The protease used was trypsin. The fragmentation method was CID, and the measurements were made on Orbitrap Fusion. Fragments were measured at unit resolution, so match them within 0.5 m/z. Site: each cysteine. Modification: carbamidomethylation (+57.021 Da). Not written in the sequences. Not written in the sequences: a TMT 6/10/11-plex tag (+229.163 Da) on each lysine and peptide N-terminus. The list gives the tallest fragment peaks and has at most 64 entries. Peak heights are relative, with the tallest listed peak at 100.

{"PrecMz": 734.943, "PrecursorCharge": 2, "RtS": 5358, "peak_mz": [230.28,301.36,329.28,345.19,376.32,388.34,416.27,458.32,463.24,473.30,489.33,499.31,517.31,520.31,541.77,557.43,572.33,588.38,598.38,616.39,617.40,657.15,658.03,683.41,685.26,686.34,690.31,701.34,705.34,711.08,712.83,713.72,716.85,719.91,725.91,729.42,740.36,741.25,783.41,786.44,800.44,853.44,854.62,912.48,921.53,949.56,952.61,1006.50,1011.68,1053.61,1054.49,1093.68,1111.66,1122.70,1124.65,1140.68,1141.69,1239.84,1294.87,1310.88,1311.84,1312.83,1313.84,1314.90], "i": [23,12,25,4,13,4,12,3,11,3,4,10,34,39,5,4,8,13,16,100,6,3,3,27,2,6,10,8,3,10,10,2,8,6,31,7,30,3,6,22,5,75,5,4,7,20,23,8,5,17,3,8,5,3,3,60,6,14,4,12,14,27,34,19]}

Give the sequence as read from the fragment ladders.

The uncharged mass of the precursor at m/z 734.943 (2+) is 1467.871 Da.

y ions in order from the C-terminus, measured from water plus a proton (19.018):
y1 376.32: +357.30 = K(+229.16)
y2 463.24: +86.92 = S
y3 520.31: +57.07 = G
y4 683.41: +163.10 = Y
y5 740.36: +56.95 = G
y6 853.44: +113.08 = L/I
y7 952.61: +99.17 = V
y8 1053.61: +101.00 = T
y9 1140.68: +87.07 = S
From the last y ion up to MH+: 328.20 = V with the terminal +229.16

b ladder, read from the N-terminal end, beginning with a proton (1.007):
b1 329.28: +328.27 = V with the terminal +229.16
b2 416.27: +86.99 = S
b3 517.31: +101.04 = T
b4 616.39: +99.08 = V
b5 729.42: +113.03 = L/I
b6 786.44: +57.02 = G
b7 949.56: +163.12 = Y
b8 1006.50: +56.94 = G
b9 1093.68: +87.18 = S
Whole peptide (MH+, less water) minus the last b ion: 357.19 = K(+229.16)

VSTVIGYGSK matches; calculated mass 1467.870 Da. Telling L from I takes more than these masses.

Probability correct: 0.99
Interpreted peaks: 376.32: y1 +K; 463.24: y2 +S; 520.31: y3 +G; 683.41: y4 +Y; 740.36: y5 +G; 853.44: y6 +I; 952.61: y7 +V; 1053.61: y8 +T; 1140.68: y9 +S; 329.28: b1 +V; 416.27: b2 +S; 517.31: b3 +T; 616.39: b4 +V; 729.42: b5 +I; 786.44: b6 +G; 949.56: b7 +Y; 1006.50: b8 +G; 1093.68: b9 +S; 1122.70: y9-H2O; 499.31: b3-H2O; 598.38: b4-H2O; 301.36: a1; 388.34: a2; 489.33: a3; 588.38: a4; 921.53: a7; 725.91: parent-H2O++; 617.40: b4 M+1; 741.25: y5 M+1; 854.62: y6 M+1; 1054.49: y8 M+1; 1141.69: y9 M+1